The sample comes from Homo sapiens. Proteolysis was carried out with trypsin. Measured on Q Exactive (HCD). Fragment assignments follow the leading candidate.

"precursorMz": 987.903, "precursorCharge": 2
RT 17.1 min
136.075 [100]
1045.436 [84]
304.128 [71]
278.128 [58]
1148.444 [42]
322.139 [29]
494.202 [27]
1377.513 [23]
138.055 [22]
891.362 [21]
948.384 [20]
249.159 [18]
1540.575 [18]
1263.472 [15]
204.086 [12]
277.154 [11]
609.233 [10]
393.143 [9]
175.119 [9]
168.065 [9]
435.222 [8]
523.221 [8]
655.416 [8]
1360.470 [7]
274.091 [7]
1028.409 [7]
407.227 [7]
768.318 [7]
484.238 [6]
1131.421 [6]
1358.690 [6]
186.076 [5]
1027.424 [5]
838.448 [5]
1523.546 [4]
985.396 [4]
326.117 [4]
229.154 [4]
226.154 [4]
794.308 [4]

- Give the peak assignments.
  175.119 -> y_1; 278.128 -> y_2; 494.202 -> y_4; 609.233 -> y_5; 794.308 -> y_7; 891.362 -> y_8; 948.384 -> y_9; 1045.436 -> y_10; 523.221 -> y_10 2+; 1148.444 -> y_11; 1263.472 -> y_12; 1377.513 -> y_13; 1540.575 -> y_14; 322.139 -> b_3; 435.222 -> b_4; 1027.424 -> b_9; 1028.409 -> y_10-NH3; 1131.421 -> y_11-NH3; 1523.546 -> y_14-NH3; 304.128 -> b_3-H2O; 407.227 -> a_4; 249.159 -> int(YL-CO); 277.154 -> int(YL); 393.143 -> int(YND); 136.075 -> Imm-Y

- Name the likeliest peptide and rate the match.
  {"GTYLYNDCPGPGQDTDCR": "99%"}

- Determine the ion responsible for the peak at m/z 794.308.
  The ion y_7 gives the peak at m/z 794.308; it corresponds to the last 7 residues (GQDTDCR), charge 1+.